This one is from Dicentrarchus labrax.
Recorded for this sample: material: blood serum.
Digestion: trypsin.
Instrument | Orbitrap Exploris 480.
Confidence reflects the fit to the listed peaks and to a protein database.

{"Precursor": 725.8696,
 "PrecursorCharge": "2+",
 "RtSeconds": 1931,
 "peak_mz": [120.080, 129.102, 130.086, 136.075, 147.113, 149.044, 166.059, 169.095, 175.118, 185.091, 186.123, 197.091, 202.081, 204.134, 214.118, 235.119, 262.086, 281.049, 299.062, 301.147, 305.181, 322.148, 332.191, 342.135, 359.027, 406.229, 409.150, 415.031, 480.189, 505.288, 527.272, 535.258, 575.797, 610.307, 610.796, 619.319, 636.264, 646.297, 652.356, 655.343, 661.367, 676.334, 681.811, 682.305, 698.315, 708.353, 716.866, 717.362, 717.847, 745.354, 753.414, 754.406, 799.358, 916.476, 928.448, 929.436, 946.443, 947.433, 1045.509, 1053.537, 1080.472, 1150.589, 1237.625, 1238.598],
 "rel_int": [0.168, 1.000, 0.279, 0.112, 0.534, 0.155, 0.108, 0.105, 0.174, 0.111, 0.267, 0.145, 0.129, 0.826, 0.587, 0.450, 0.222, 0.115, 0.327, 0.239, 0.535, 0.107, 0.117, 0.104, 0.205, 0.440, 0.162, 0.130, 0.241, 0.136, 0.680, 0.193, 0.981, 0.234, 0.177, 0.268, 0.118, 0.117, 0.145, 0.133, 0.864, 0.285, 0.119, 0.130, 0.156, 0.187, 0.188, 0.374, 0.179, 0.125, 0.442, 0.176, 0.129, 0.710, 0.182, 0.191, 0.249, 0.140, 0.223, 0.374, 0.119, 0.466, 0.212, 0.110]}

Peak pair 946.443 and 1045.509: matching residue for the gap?
Between the peaks lies a gap of 99.066, matching valine (V), for which the residue mass is 99.068.

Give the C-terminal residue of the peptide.
K, lysine.

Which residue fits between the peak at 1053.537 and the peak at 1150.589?
Taking the difference yields 97.052, in agreement with proline (P), residue mass 97.053.

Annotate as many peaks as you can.
  147.113 y1 +K
  204.134 y2 +G
  305.181 y3 +T
  406.229 y4 +T
  753.414 y7 +TFV
  916.476 y8 +Y
  1053.537 y9 +H
  527.272 y9 2+
  1150.589 y10 +P
  575.797 y10 2+
  1237.625 y11 +S
  619.319 y11 2+
  676.334 y12 2+ +N
  214.118 b2 +VN
  301.147 b3 +S
  535.258 b5 +PH
  946.443 b8 +YTF
  1045.509 b9 +V
  129.102 y1-H2O
  130.086 y1-NH3
  610.307 y11-H2O 2+
  610.796 y11-NH3 2+
  197.091 b2-NH3
  186.123 a2
  716.866 precursor-H2O 2+
  717.362 precursor-NH3 2+
  185.091 internal SP
  202.081 internal NS
  235.119 internal PH
  322.148 internal SPH
  646.297 internal PHYTF
  120.080 F immonium
  136.075 Y immonium

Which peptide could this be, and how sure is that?
VNSPHYTFVTTGK (confidence 0.99)